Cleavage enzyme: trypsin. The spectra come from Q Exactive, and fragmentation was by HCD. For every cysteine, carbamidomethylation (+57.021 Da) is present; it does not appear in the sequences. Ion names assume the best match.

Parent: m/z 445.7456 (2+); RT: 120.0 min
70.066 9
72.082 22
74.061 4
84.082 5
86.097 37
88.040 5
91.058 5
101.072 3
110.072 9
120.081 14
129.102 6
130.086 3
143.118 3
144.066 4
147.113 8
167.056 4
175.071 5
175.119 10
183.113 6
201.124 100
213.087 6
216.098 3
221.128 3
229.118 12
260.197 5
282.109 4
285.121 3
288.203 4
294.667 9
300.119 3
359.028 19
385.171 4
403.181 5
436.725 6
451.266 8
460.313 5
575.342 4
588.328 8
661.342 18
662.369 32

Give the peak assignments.
- y1 +K, 147.11
- y2 +I, 260.20
- y4 +SL, 460.31
- y5 +D, 575.34
- y6 +S, 662.37
- b2 +DL, 229.12
- y1-H2O, 129.10
- y1-NH3, 130.09
- a1, 88.04
- a2, 201.12
- internal LSDS, 403.18
- imm K-NH3, 84.08
- imm L/I, 86.10

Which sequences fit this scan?
DLSDSLIK
Confidence: very strong, 99%
Could also be: none